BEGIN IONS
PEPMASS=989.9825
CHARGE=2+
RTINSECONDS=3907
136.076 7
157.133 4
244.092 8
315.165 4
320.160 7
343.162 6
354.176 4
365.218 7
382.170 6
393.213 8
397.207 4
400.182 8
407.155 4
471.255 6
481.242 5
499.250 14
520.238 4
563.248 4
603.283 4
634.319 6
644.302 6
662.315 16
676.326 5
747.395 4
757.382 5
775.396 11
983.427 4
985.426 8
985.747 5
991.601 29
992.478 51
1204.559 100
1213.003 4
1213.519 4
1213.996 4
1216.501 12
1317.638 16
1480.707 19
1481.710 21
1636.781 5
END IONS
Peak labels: 992.478: y8 | 1204.559: y10 +PD | 1317.638: y11 +I | 1480.707: y12 +Y | 1636.781: y14 +GV | 244.092: b3 +GAD | 343.162: b4 +V | 400.182: b5 +G | 499.250: b6 +V | 662.315: b7 +Y | 775.396: b8 +I | 382.170: b5-H2O | 481.242: b6-H2O | 644.302: b7-H2O | 757.382: b8-H2O | 315.165: a4 | 471.255: a6 | 634.319: a7 | 320.160: internal GVY | 136.076: imm(Y) | 1481.710: y12 13C
Suggested sequence: GADVGVYIPDPTQEAQYR
Assignment confidence: 90%
Competing matches: n/a
Mods: none; Explained intensity: 73%; Species: Homo sapiens; Neutral mass: 1977.950 Da; Residues whose order the peaks leave open: G1-D3, P9-D10, P11-R18

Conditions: The sample was sourced from Homo sapiens. Recorded for this sample: extract: whole proteome; method: triplex SILAC (light/medium/heavy), basic reversed-phase fractionation, Q Exactive; silac mix: light DMSO, medium lenalidomide 1 uM, heavy lenalidomide 10 uM; fraction: 01. Peptides were generated by digestion with trypsin. The data were collected using HCD fragmentation.